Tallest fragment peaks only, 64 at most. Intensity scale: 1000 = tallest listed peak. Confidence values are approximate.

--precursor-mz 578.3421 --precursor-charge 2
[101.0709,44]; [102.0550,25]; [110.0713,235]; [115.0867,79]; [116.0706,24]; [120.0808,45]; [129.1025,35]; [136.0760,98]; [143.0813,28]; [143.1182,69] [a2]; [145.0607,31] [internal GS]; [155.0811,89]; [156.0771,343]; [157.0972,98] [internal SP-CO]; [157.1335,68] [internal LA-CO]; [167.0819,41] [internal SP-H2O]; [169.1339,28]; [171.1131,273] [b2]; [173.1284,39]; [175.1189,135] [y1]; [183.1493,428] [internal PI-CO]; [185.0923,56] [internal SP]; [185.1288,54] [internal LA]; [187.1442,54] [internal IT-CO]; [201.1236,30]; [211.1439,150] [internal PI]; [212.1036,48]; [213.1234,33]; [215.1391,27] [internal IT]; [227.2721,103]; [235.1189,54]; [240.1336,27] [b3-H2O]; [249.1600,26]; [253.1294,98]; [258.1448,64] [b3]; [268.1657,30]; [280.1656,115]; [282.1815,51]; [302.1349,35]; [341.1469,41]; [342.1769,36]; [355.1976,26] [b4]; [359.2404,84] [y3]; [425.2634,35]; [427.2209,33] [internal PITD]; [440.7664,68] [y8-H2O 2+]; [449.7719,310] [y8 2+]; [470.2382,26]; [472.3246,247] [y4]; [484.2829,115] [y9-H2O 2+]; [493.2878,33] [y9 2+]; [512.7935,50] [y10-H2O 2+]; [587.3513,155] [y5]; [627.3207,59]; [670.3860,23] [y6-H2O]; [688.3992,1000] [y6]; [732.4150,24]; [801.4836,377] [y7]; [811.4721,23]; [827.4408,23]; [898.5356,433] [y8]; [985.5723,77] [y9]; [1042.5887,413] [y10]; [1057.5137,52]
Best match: IGSPITDLALR
Estimated confidence: near certain, 99%
Mods: none | Molecular formula: C51H90N14O16 | Theoretical neutral mass: 1154.6659 Da | Mass error: +3.2 ppm | Matched intensity: 71% | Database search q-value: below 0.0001 | Precursor neutral mass: 1154.670 Da | Order taken from the database: A9-L10

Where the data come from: Digest: trypsin. The fragmentation method was HCD.